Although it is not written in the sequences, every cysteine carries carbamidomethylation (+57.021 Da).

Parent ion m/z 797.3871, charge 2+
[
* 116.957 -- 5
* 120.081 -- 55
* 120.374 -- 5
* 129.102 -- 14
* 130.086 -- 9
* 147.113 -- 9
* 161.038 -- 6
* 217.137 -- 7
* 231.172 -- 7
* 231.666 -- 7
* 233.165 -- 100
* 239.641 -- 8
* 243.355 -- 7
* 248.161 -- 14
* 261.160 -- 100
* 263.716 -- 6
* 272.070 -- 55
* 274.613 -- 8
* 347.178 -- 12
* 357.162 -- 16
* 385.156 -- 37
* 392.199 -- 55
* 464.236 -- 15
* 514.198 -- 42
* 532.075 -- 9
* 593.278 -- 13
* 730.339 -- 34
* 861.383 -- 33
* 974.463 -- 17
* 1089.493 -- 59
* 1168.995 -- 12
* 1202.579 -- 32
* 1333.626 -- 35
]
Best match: FIMLN[+0.9840]LMHETTDK
Confidence: firm
Elemental formula: C70H112N16O22S2
Monoisotopic mass: 1592.7579 Da
Precursor mass error: +1.1 ppm
Intensity explained: 71%
Bonds covered: 9 of 12
Protein match: Anterior gradient protein 3 (AGR3, Q8TD06)
Residues whose order the peaks leave open: F1-I2, T10-D12
Annotated peaks: immonium F at 120.081; y1-18 at 129.102; y1-17 at 130.086; y1 at 147.113; a2 at 233.165; b2 at 261.160; y6-17^2 at 357.162; b3 at 392.199; y4 at 464.236; y5 at 593.278; y6 at 730.339; y7 at 861.383; y8 at 974.463; y9 at 1089.493; y10 at 1202.579; y11 at 1333.626

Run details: Sample source (organism): Homo sapiens. Proteins were cut into peptides with trypsin. Precursor fragmentation: HCD.